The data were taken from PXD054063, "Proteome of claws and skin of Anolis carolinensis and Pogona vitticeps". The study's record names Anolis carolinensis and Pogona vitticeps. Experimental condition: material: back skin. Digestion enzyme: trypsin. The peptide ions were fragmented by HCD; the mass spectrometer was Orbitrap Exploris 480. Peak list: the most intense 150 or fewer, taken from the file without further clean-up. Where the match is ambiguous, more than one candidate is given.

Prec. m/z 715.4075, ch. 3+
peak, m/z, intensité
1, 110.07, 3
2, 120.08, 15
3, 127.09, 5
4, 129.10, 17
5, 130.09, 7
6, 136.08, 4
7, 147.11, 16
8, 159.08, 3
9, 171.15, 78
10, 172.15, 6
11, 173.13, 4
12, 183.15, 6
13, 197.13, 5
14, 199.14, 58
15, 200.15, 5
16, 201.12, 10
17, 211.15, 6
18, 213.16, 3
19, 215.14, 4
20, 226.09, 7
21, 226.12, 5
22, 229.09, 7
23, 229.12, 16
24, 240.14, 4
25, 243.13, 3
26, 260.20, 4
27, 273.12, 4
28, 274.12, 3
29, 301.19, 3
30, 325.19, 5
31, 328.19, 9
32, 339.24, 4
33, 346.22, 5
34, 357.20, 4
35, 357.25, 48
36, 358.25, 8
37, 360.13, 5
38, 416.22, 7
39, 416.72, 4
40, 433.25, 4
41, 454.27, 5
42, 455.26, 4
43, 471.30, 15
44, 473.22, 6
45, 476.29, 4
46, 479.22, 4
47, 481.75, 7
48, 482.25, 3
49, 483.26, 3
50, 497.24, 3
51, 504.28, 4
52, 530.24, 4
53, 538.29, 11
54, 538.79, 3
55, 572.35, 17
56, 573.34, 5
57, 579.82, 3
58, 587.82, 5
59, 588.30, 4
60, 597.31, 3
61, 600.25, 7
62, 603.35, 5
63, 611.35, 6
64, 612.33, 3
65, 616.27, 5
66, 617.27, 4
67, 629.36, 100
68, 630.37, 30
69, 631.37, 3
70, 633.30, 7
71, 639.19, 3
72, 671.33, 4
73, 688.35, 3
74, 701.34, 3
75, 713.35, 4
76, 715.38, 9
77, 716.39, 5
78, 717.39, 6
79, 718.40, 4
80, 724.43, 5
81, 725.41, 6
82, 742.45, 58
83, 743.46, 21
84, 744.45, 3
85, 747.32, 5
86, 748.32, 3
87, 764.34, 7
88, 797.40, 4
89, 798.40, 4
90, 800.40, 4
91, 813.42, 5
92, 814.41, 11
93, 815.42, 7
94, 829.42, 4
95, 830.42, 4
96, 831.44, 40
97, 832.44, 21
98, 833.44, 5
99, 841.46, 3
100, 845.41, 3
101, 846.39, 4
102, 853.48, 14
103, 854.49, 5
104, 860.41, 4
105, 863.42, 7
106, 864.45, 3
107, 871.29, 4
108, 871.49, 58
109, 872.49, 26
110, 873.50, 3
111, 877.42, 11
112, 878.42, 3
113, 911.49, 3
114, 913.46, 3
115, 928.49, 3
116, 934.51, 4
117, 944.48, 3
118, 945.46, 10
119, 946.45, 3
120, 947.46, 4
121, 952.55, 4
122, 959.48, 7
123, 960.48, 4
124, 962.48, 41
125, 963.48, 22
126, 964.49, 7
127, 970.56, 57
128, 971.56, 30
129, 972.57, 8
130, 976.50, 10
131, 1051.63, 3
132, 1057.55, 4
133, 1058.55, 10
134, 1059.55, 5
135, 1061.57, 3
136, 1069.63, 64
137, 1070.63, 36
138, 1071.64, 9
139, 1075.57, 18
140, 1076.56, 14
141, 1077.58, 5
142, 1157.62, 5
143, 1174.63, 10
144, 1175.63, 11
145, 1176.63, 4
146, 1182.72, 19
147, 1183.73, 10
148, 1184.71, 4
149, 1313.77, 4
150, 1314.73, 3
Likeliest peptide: VVFSGLNNMIVVELGTNPLK
Conf.: highly likely
Not ruled out: none found
Formula: C97H162N24O28S; Calculated monoisotopic mass: 2143.1711 Da; Intensity explained: 79%; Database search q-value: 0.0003; Residues the ladder does not order: G5-L6
Interpreted peaks: immonium F (120.08) | y1-H2O (129.10) | y1-NH3 (130.09) | y1 (147.11) | int(GT) (159.08) | a2 (171.15) | a2 M+1 (172.15) | int(PL-CO) (183.15) | b2 (199.14) | b2 M+1 (200.15) | int(VE-CO) (201.12) | int(PL) (211.15) | int(IV) (213.16) | int(EL-CO) (215.14) | int(NN) (229.09) | int(VE) (229.12) | int(EL) (243.13) | y2 (260.20) | int(GTN) (273.12) | int(NPL) (325.19) | int(VVE) (328.19) | y3-H2O (339.24) | b3 (346.22) | y3 (357.25) | y3 M+1 (358.25) | int(NNM) (360.13) | b4 (433.25) | y4-NH3 (454.27) | y4 (471.30) | int(LNNM) (473.22) | y5 (572.35) | b6 (603.35) | y6-H2O (611.35) | y6-NH3 (612.33) | y6 (629.36) | y6 M+1 (630.37) | y6 M+2 (631.37) | b7 (717.39) | b7 M+1 (718.40) | y7-H2O (724.43) | y7 (742.45) | y7 M+1 (743.46) | b8-H2O (813.42) | b8-NH3 (814.41) | b8-NH3 M+1 (815.42) | b8 (831.44) | b8 M+1 (832.44) | y8-H2O (853.48) | y8-H2O M+1 (854.49) | y8 (871.49) | y8 M+1 (872.49) | y8 M+2 (873.50) | b9-NH3 (945.46) | y9-H2O (952.55) | b9 (962.48) | b9 M+1 (963.48) | b9 M+2 (964.49) | y9 (970.56) | y9 M+1 (971.56) | y9 M+2 (972.57) | y10-H2O (1051.63) | b10-H2O (1057.55) | b10-NH3 (1058.55) | b10-NH3 M+1 (1059.55) | y10 (1069.63) | y10 M+1 (1070.63) | y10 M+2 (1071.64) | b10 (1075.57) | b10 M+1 (1076.56) | b11-NH3 (1157.62) | b11 (1174.63) | b11 M+1 (1175.63) | b11 M+2 (1176.63) | y11 (1182.72) | y11 M+1 (1183.73)